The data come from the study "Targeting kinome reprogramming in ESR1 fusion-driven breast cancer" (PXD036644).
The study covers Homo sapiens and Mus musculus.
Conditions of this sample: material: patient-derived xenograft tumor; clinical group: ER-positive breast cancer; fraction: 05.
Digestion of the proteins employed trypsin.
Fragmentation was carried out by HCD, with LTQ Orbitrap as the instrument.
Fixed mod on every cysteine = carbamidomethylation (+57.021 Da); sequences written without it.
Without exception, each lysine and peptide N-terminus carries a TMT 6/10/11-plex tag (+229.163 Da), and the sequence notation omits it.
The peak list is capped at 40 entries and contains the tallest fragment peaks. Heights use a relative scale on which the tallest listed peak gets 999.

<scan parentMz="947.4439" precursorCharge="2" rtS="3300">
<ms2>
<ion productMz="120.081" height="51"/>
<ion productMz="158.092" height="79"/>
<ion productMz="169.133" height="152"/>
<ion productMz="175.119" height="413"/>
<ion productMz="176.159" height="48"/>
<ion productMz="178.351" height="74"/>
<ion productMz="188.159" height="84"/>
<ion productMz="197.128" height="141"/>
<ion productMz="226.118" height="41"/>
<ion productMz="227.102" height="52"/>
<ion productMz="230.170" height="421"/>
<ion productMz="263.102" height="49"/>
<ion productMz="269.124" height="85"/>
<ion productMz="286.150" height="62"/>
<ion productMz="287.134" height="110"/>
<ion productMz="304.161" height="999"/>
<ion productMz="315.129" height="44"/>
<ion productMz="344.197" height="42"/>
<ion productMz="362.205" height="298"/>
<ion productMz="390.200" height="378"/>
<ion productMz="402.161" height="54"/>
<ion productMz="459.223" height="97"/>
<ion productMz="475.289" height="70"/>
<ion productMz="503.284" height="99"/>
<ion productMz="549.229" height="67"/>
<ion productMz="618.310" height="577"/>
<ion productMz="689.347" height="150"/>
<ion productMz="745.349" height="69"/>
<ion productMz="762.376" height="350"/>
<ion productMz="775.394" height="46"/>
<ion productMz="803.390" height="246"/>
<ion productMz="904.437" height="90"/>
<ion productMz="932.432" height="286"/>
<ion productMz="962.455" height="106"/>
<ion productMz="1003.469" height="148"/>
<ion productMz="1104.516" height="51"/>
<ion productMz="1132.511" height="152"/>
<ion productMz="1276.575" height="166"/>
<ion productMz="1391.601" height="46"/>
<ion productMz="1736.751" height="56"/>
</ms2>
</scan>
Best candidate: CLDANEAEPVFDER, probability 99%
Mods: only the fixed ones; Error: -2.4 ppm; Matched intensity: 94%; Measured neutral mass: 1892.873 Da
Fragment assignments:
  120.08 imm(F)
  158.09 y1-NH3
  169.13 int(PV-CO)
  175.12 y1
  197.13 int(PV)
  227.10 int(EP)
  230.17 whole tag
  263.10 int(FD)
  286.15 y2-H2O
  287.13 y2-NH3
  304.16 y2
  315.13 int(ANE)
  344.20 int(PVF)
  362.21 a1
  390.20 b1
  402.16 y3-NH3
  459.22 int(PVFD)
  475.29 a2
  503.28 b2
  549.23 y4-NH3
  618.31 b3
  689.35 b4
  745.35 y6-NH3
  762.38 y6
  775.39 a5
  803.39 b5
  904.44 a6
  932.43 b6
  962.46 y8
  1003.47 b7
  1104.52 a8
  1132.51 b8
  1276.58 y11
  1391.60 y12